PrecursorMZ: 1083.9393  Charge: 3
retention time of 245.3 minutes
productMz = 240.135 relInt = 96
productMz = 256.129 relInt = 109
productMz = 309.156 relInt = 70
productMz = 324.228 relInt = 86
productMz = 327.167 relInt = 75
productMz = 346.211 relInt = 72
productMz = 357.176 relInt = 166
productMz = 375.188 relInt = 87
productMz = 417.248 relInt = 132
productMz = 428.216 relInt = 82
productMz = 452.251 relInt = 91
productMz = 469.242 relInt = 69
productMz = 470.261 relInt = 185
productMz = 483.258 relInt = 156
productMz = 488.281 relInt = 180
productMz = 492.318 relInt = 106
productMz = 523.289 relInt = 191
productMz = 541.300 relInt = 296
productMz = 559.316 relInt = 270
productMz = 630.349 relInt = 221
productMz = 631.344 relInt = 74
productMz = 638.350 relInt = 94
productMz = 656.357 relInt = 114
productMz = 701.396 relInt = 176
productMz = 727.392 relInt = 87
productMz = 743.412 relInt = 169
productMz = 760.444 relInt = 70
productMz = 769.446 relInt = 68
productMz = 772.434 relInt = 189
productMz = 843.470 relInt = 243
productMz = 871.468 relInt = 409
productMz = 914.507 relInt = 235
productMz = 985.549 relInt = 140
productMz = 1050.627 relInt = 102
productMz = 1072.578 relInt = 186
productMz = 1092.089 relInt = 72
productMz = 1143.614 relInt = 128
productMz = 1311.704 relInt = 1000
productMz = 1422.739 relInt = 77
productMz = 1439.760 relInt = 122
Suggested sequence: TTATIAPILSVPLSGQFLQPAASAAAAAAAAAQAK, near certain
PTMs: none | Theoretical neutral mass: 3248.7769 Da | Mass error: +5.9 ppm | Source protein: Forkhead box protein D3 (FOXD3, Q9UJU5) | Residues: 440-474 | Taxon: Homo sapiens | Observed mass: 3248.796 Da | Order taken from the database: T1-T4, I5-A6, L9-L18, P20-A21, Q33-K35
Peak annotations: {"240.135": "PAA internal", "256.129": "b3-H2O", "324.228": "PIL internal", "327.167": "PAAS internal", "346.211": "y3", "357.176": "b4-H2O", "375.188": "b4", "417.248": "y4", "469.242": "PAASAA internal", "470.261": "b5-H2O", "483.258": "PLSGQ internal", "541.300": "b6-H2O", "559.316": "b6", "638.350": "b7-H2O", "656.357": "b7", "701.396": "y8", "769.446": "b8", "772.434": "y9", "843.470": "y10", "914.507": "y11", "985.549": "y12", "1050.627": "b11-H2O", "1072.578": "y13", "1143.614": "y14", "1311.704": "y16", "1422.739": "y17-NH3", "1439.760": "y17"}

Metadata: Sample from Homo sapiens. The sample: material: cell line; strain: CAOV3. Digest: trypsin. Fragmentation technique: HCD.